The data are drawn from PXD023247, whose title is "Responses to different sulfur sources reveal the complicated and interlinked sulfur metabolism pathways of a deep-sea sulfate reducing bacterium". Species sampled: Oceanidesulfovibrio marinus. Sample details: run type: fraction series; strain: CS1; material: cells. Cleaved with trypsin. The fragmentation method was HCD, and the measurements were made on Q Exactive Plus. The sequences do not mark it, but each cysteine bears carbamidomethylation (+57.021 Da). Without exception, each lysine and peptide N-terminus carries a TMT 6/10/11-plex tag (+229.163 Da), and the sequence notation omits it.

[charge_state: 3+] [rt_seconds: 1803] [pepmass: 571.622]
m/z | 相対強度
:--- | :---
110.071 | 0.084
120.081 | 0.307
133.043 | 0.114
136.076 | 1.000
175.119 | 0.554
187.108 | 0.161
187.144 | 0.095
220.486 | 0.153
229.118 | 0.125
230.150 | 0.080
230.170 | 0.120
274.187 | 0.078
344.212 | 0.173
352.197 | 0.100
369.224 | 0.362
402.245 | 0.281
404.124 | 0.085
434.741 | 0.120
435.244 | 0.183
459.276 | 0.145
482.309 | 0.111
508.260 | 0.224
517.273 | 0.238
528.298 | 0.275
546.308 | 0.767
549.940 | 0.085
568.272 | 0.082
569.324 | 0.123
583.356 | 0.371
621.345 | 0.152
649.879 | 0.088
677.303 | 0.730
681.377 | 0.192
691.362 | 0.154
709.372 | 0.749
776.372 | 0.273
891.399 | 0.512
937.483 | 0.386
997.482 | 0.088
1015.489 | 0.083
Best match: ASASYLDVCDQVR - high
Monoisotopic mass: 1711.8402 Da; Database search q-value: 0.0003; Residues whose order the peaks leave open: A1-A3
Assignments: imm C(cam) 133.04, imm Y 136.08, y1 175.12, internal LD 229.12, intact tag 230.17, y2 274.19, y3 402.25, internal CDQ 404.12, b3 459.28, y4 517.27, b4-H2O 528.30, b4 546.31, y5 677.30, a5 681.38, b5-H2O 691.36, b5 709.37, y6 776.37, y7 891.40, b7 937.48
Looks chimeric with: NPQTDETITLPPR (3+), giving y3 369.22, y4 482.31, b3 569.32, y5 583.36, b7 1015.49